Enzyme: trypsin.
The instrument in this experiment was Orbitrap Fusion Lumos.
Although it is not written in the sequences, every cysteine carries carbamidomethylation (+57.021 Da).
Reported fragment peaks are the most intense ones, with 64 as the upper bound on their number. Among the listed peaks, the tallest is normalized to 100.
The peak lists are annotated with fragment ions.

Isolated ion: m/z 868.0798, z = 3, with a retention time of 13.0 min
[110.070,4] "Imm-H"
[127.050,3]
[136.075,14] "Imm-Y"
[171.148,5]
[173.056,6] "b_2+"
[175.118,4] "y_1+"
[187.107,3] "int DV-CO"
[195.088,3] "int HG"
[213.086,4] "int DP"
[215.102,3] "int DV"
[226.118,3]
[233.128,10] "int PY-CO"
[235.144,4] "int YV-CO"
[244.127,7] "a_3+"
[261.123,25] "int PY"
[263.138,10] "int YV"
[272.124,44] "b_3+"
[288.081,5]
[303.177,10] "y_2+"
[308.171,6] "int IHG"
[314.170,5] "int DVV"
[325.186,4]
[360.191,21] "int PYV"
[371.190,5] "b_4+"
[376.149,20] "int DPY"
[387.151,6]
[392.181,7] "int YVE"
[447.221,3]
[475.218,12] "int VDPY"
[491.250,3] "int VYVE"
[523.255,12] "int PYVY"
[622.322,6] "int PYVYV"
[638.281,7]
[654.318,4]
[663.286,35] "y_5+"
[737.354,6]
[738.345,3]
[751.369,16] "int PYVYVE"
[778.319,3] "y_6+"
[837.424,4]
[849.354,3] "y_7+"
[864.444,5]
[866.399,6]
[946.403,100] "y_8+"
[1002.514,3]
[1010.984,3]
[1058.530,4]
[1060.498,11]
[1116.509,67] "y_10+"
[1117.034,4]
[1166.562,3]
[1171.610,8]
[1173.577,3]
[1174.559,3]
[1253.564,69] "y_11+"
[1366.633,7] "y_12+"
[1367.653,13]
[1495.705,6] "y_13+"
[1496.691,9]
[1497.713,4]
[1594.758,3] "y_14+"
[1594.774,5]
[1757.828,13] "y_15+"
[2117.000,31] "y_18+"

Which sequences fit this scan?
GDVVDPYVYVEIHGIPADCAEQR, 99%

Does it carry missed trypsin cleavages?
It has none.

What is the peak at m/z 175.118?
Identity of m/z 175.118: y_1+ - the last residue (R), charge 1+.